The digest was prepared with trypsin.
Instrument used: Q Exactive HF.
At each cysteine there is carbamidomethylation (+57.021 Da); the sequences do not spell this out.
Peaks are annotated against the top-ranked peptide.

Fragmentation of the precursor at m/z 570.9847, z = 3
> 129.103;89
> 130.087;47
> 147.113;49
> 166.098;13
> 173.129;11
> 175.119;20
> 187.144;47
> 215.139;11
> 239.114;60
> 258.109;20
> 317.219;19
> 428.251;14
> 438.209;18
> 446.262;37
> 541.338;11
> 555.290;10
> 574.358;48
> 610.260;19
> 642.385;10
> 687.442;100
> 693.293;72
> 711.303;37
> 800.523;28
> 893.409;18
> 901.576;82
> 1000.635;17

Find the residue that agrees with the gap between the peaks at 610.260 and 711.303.
Observed 101.043, residue mass 101.048, matched to threonine (T).

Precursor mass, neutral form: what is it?
Result 1709.932 Da; calc: (m/z − 1.00728) × 3.

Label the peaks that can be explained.
y1 +K	147.113
y3 +GL	317.219
y4 +E	446.262
y5 +K	574.358
y6 +L	687.442
y7 +I	800.523
y8 +T	901.576
y9 +V	1000.635
b2 +HT	239.114
b4 +AQ	438.209
b6 +DG	610.260
b7 +T	711.303
y1-18	129.103
y1-17	130.087
y4-18	428.251
b7-18	693.293
b9-18	893.409
int(TI-28)	187.144
int(TI)	215.139

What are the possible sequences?
HTAQDGTVTILKEGLK
Assignment confidence: 99%